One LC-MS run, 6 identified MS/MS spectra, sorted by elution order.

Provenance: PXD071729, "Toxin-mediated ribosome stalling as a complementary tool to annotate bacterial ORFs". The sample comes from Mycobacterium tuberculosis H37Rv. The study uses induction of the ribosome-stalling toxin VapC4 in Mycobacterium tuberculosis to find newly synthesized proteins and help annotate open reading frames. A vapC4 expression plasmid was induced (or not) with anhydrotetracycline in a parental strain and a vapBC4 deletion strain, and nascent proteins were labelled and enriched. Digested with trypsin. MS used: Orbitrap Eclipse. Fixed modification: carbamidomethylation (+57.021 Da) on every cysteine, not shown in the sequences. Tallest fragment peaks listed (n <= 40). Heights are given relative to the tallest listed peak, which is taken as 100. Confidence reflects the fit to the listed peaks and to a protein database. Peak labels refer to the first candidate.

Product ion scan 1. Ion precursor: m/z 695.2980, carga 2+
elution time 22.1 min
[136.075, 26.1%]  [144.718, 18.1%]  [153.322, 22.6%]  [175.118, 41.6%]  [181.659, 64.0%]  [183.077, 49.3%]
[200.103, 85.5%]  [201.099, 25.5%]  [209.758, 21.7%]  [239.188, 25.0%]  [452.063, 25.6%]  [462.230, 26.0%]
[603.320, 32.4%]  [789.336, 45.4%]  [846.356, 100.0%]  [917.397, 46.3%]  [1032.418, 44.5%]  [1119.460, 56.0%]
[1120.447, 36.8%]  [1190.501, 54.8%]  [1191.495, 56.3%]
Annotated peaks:
- 846.356: y8
- 200.103: b2
- 1191.495: y12 iso1
- 1119.460: y11
- 1190.501: y12
- 183.077: b2-NH3
- 917.397: y9
- 789.336: y7
- 1032.418: y10
- 175.118: y1
- 462.230: y4
Likeliest peptide: AQASDAGPDDDTAR - 99%
Error: +0.7 ppm
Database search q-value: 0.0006

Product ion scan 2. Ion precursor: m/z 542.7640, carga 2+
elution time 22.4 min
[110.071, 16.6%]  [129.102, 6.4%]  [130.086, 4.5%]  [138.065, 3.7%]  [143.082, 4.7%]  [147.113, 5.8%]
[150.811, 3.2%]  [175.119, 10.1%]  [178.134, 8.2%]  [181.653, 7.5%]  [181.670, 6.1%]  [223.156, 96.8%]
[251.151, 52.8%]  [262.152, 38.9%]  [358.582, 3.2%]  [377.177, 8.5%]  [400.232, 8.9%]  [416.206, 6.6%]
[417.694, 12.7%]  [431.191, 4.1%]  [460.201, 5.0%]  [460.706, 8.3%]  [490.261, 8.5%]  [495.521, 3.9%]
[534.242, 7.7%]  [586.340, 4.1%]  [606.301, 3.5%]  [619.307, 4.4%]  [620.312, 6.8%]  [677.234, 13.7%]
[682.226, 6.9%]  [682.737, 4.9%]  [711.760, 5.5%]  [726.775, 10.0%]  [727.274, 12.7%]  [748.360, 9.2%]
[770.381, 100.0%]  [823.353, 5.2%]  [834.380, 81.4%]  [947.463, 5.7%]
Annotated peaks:
- 770.381: y7-CH4SO
- 223.156: a2
- 834.380: y7
- 251.151: b2
- 110.071: immonium H
- 417.694: y7^2+
- 175.119: y1
- 947.463: y8
Likeliest peptide: HIPM[+15.9949]TNAER - 90%
Error: +0.3 ppm
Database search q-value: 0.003

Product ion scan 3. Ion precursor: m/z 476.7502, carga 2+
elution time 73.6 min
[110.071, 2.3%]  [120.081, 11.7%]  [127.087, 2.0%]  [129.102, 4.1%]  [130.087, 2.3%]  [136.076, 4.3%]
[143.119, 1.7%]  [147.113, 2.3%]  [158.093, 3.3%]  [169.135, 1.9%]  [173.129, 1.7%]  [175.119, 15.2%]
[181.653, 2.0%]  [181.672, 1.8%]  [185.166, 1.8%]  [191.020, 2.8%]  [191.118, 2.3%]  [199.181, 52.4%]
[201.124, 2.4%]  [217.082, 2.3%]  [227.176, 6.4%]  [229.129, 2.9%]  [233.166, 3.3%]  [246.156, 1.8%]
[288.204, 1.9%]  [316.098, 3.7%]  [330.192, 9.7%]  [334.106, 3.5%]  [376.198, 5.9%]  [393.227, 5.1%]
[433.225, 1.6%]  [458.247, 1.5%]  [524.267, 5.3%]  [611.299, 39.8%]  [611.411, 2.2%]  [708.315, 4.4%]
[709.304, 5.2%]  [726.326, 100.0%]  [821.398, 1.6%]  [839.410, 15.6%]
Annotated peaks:
- 726.326: y6
- 199.181: a2
- 611.299: y5
- 839.410: y7
- 175.119: y1
- 120.081: immonium F
- 227.176: b2
- 376.198: y3-NH3
- 524.267: y4
- 709.304: y6-NH3
- 393.227: y3
- 708.315: y6-H2O
- 316.098: internal DSM-H2O
- 334.106: internal DSM
- 158.093: y1-NH3
- 229.129: y2-NH3
- 246.156: y2
- 821.398: y7-H2O
Likeliest peptide: LIDSMFAR - 99%
Error: +1.1 ppm
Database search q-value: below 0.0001

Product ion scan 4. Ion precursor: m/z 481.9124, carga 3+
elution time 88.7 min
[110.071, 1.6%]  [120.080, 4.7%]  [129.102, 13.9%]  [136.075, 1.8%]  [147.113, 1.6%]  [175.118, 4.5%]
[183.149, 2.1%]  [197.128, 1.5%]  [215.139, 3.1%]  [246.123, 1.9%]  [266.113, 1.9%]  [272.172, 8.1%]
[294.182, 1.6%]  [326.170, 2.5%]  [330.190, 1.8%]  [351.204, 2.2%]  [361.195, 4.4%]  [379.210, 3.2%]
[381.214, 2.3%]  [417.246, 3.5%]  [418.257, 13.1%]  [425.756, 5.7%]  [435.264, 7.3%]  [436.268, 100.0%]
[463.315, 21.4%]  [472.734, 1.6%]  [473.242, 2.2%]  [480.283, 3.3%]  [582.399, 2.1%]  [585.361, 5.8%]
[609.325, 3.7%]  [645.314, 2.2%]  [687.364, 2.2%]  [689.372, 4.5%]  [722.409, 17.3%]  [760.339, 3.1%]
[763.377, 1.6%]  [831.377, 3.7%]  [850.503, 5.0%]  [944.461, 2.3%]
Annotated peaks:
- 120.080: immonium F
- 175.118: y1
- 831.377: y7
- 760.339: y6
- 215.139: a2
- 326.170: b3-H2O
- 944.461: y8
- 645.314: y5
- 110.071: immonium H
- 472.734: y8^2+
Likeliest peptide: ELTGVIADFHGER - 90%
Error: -0.0 ppm
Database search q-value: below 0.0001
Likely interfering peptide: IKLEVSFK [z=2] - y1 147.113, y2 294.182, y3 381.214, y4 480.283, y5 609.325, y6 722.409, y7 850.503

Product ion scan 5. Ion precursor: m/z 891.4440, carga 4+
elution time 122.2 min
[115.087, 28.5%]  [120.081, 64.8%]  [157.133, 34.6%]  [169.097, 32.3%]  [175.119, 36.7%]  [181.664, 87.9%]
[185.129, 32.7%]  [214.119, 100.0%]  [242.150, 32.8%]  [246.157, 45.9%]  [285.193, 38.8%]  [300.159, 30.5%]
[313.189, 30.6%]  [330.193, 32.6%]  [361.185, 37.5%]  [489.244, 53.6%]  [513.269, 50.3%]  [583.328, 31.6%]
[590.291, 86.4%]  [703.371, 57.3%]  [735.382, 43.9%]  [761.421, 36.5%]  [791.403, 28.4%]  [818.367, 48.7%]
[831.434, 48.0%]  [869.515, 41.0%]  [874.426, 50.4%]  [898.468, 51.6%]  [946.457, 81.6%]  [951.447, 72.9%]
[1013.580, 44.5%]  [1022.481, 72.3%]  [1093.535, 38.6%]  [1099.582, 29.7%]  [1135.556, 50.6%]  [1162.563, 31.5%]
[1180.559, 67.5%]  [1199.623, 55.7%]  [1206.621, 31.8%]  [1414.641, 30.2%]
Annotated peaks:
- 214.119: b3
- 590.291: y5
- 946.457: y8
- 1180.559: y10
- 120.081: immonium F
- 703.371: y6
- 489.244: y4
- 513.269: b6
- 831.434: y7
- 246.157: y2
- 285.193: a4
- 1093.535: y9
- 361.185: y3
- 175.119: y1
- 157.133: internal AI-CO
- 242.150: internal QL
- 185.129: internal AI
- 1162.563: y10-H2O
- 313.189: b4
- 1414.641: y12
- 115.087: a2
Likeliest peptide: AAAVEAIVNLLGTSHLAAEAVM[+15.9949]SM[+15.9949]SFDQLTQDAR - 90%
Error: +0.7 ppm
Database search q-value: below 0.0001

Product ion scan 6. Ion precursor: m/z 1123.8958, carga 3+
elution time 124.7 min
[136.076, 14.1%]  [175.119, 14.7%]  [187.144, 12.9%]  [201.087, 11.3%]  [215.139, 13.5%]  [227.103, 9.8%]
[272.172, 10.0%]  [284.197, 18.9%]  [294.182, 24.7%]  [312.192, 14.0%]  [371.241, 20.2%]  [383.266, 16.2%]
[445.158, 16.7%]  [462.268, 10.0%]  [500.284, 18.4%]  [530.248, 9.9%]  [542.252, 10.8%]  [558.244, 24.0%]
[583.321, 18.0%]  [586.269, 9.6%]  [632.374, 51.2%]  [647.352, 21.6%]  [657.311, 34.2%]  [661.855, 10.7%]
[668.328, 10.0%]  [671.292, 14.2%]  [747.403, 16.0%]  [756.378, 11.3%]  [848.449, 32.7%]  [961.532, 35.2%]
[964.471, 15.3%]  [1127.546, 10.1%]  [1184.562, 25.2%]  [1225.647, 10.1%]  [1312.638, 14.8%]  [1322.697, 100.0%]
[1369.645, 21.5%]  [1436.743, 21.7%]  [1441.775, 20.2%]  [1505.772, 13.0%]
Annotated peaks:
- 1322.697: y12
- 632.374: y6
- 961.532: y9
- 657.311: b6
- 848.449: y8
- 294.182: internal PLT-H2O
- 558.244: b5
- 1436.743: y13
- 445.158: b4
- 747.403: y7
- 175.119: y1
- 136.076: immonium Y
- 312.192: internal PLT
- 215.139: internal LT
- 187.144: internal LT-CO
- 756.378: b7
- 201.087: b2
- 661.855: y12^2+
- 1225.647: y11
- 462.268: y4
- 530.248: a5
- 227.103: internal EP
Likeliest peptide: AEEDLVVDYAGEPLTIAFNPTYLTDGLSSLR - 90%
Error: -0.2 ppm
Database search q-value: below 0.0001
Likely interfering peptide: CFASDVAM[+15.9949]EVTTDAVQLFGGAGYTTDFPVER [z=3] - y4 500.284, y5 647.352, y8 964.471, y9 1127.546, y10 1184.562, y13 1369.645